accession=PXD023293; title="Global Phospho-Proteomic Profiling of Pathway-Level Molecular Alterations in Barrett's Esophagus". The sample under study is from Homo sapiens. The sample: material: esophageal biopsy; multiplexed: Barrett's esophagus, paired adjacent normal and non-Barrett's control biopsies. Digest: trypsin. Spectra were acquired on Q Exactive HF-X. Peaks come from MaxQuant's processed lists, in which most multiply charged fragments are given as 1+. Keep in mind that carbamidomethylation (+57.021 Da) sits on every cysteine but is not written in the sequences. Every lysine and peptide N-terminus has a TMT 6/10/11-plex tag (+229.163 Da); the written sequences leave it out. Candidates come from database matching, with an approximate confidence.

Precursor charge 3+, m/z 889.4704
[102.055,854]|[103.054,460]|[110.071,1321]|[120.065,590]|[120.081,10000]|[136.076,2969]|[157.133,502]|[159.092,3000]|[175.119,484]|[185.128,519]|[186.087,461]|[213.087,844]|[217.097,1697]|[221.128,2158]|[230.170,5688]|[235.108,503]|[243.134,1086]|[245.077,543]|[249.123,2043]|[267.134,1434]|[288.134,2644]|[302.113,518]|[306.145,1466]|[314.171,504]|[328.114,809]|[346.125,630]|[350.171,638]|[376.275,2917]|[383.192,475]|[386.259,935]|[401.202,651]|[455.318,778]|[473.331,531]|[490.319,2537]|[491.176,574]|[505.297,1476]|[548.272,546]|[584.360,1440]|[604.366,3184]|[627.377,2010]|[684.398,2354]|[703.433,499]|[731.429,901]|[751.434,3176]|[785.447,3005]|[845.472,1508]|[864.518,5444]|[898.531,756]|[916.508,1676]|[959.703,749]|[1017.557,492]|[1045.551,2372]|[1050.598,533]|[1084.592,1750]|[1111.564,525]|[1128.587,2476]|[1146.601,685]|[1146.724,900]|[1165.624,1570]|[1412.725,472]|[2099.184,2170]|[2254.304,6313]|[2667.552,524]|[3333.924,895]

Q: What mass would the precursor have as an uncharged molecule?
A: Applying (m/z − 1.00728) × 3 yields 2665.389 Da.

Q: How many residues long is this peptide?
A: It has 21 residues.

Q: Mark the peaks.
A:
* 102.055 = imm(E)
* 110.071 = imm(H)
* 120.081 = imm(F)
* 159.092 = imm(W)
* 230.170 = intact tag
* 243.134 = EI internal
* 302.113 = WD internal
* 376.275 = y1
* 401.202 = GEIT internal
* 490.319 = y2
* 505.297 = b3
* 604.366 = b4
* 627.377 = y3
* 684.398 = y4
* 751.434 = b5
* 785.447 = y5
* 864.518 = b6
* 898.531 = y6
* 1050.598 = b7
* 1084.592 = y8
* 1165.624 = b8

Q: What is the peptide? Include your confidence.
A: FGAVFLWDSGSSVGEITGHNK
Confidence: almost certain, 99%
Lower-ranked matches: none found